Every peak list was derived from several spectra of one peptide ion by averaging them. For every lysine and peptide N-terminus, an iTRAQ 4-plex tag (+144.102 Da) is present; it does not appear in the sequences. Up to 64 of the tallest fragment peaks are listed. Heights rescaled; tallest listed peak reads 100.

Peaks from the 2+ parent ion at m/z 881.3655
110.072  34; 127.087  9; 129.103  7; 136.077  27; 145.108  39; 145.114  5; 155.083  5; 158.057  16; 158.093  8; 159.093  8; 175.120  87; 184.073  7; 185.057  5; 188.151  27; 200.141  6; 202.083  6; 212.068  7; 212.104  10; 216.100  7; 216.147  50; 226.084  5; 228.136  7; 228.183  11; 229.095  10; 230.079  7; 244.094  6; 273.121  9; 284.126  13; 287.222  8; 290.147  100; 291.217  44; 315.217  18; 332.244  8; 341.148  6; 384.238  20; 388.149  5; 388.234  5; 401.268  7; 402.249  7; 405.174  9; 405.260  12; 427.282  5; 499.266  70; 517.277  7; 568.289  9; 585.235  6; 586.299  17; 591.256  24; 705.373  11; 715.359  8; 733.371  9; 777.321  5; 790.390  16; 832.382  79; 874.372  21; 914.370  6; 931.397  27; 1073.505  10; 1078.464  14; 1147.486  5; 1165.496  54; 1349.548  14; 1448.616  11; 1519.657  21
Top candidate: AVSDS(+79.97)FGPGEWDDR (confidence 0.65); alternatively AVS(+79.97)DSFGPGEWDDR (confidence 0.30)
Marked peaks for the leading candidate:
175.12  y1 +R
290.15  y2 +D
405.17  y3 +D
591.26  y4 +W
777.32  y6 +GE
874.37  y7 +P
931.40  y8 +G
1078.46  y9 +F
216.15  b1 +A
315.22  b2 +V
402.25  b3 +S
517.28  b4 +D
158.09  y1-NH3
273.12  y2-NH3
388.15  y3-NH3
914.37  y8-NH3
1147.49  y10-H3PO4
1349.55  y12-H3PO4
1448.62  y13-H3PO4
384.24  b3-H2O
499.27  b4-H2O
586.30  b5-H3PO4
733.37  b6-H3PO4
790.39  b7-H3PO4
1073.51  b10-H3PO4
188.15  a1
287.22  a2
832.38  parent-H3PO4 2+
127.09  int(GP-CO)
155.08  int(GP)
212.10  int(GPG)
284.13  int(PGE)
341.15  int(GPGE)
585.24  int(PGEWD)
159.09  imm W
145.11  intact tag

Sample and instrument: Sample species: Plasmodium falciparum. The experiment used HCD for fragmentation.